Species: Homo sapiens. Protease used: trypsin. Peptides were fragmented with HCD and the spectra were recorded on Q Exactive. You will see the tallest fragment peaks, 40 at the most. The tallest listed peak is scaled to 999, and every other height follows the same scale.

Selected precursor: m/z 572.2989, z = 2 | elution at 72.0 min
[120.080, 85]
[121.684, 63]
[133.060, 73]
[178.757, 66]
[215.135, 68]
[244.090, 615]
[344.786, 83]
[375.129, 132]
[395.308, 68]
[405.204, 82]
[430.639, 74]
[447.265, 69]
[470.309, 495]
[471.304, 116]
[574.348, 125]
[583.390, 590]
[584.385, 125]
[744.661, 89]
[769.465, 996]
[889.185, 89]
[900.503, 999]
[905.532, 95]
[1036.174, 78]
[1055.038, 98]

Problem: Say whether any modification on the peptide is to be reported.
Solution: Nope.

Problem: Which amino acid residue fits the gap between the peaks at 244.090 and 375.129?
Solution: The spacing comes out at 131.039. That corresponds to methionine (M), residue mass 131.040.

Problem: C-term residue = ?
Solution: R (arginine).

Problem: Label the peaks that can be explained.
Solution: 470.309 -> y4 | 583.390 -> y5 +L | 769.465 -> y6 +W | 900.503 -> y7 +M | 244.090 -> b2 +DQ | 375.129 -> b3 +M

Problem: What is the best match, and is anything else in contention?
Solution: DQMWLPVVR
Confidence: near certain